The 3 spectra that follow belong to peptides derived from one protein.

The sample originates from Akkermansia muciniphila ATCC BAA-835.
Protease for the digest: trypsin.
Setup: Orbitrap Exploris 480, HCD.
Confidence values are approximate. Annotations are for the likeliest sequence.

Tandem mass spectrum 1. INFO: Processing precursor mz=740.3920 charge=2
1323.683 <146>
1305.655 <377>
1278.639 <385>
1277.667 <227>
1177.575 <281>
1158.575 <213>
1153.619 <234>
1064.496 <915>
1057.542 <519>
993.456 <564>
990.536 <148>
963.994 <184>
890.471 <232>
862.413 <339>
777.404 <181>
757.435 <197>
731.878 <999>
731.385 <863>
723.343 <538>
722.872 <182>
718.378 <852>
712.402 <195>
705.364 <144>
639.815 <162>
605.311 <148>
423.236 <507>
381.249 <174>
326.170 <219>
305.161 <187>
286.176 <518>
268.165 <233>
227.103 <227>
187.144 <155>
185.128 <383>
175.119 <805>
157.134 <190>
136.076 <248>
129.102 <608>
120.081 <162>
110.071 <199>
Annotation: imm(F) at 120.081 | a2 at 157.134 | y1 at 175.119 | b2 at 185.128 | b3-H2O at 268.165 | b3 at 286.176 | y2-NH3 at 305.161 | b4-H2O at 381.249 | y3 at 423.236 | y11-NH3²⁺ at 639.815 | y6 at 723.343 | p-H2O²⁺ at 731.385 | p-NH3²⁺ at 731.878 | b7 at 757.435 | y7-NH3 at 862.413 | y8-NH3 at 993.456 | b10 at 1057.542 | y9-NH3 at 1064.496 | y10-NH3 at 1177.575 | a12 at 1277.667 | y11-NH3 at 1278.639 | b12 at 1305.655
Peptide call: LATLAMRGNETFR
Assignment confidence: 0.99

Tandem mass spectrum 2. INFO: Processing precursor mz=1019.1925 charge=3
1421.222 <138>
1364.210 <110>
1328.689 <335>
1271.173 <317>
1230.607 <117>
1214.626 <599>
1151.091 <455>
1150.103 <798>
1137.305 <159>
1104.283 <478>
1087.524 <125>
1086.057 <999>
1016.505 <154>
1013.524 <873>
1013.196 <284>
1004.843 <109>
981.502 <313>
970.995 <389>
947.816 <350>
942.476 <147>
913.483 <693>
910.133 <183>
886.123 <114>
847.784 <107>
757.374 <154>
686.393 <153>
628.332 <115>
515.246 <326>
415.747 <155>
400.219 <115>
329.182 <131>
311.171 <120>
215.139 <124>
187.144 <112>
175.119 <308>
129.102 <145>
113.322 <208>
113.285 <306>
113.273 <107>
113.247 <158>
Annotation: y1 at 175.119 | a2 at 187.144 | b2 at 215.139 | b3-H2O at 311.171 | b3 at 329.182 | b4 at 400.219 | y7²⁺ at 415.747 | b5 at 515.246 | b6 at 628.332 | y11²⁺ at 686.393 | b7 at 757.374 | y15²⁺ at 913.483 | y24³⁺ at 947.816 | y16²⁺ at 970.995 | y25³⁺ at 981.502 | p-H2O³⁺ at 1013.196 | p-NH3³⁺ at 1013.524 | b9 at 1016.505 | y18²⁺ at 1086.057 | y19²⁺ at 1150.103 | y20²⁺ at 1214.626 | b11 at 1230.607 | y21²⁺ at 1271.173 | y22²⁺ at 1328.689 | y23²⁺ at 1364.210 | y24²⁺ at 1421.222
Peptide call: LTNADLEKMVDTSHEWIIERTGIVER
Assignment confidence: 0.99

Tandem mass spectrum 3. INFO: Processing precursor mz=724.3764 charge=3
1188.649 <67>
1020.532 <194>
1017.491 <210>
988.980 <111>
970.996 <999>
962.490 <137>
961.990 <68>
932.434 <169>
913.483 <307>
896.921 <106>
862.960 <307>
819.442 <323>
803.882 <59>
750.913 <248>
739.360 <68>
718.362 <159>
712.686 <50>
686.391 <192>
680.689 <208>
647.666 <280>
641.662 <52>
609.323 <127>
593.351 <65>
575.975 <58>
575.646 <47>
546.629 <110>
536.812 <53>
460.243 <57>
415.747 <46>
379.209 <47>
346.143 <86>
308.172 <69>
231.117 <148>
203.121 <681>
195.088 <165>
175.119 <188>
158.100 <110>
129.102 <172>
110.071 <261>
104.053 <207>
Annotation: imm(M) at 104.053 | imm(H) at 110.071 | y1 at 175.119 | a2 at 203.121 | b2 at 231.117 | b3 at 346.143 | y7²⁺ at 415.747 | y9²⁺ at 536.812 | y10²⁺ at 593.351 | y15³⁺ at 609.323 | y16³⁺ at 647.666 | y17³⁺ at 680.689 | y11²⁺ at 686.391 | p-H2O³⁺ at 718.362 | y12²⁺ at 750.913 | y13²⁺ at 819.442 | y14²⁺ at 862.960 | y15²⁺ at 913.483 | y16-H2O²⁺ at 961.990 | y16-NH3²⁺ at 962.490 | y16²⁺ at 970.996 | y17²⁺ at 1020.532
Peptide call: MVDTSHEWIIERTGIVER
Assignment confidence: 0.90

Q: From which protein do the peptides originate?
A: Beta-ketoacyl-[acyl-carrier-protein] synthase III (fabH, B2UPJ0).

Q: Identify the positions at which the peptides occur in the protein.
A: LTNADLEKMVDTSHEWIIERTGIVER (28-53), MVDTSHEWIIERTGIVER (36-53), LATLAMRGNETFR (224-236).

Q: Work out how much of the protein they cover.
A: The sequence coverage is 39 of 339 residues, equal to 12%.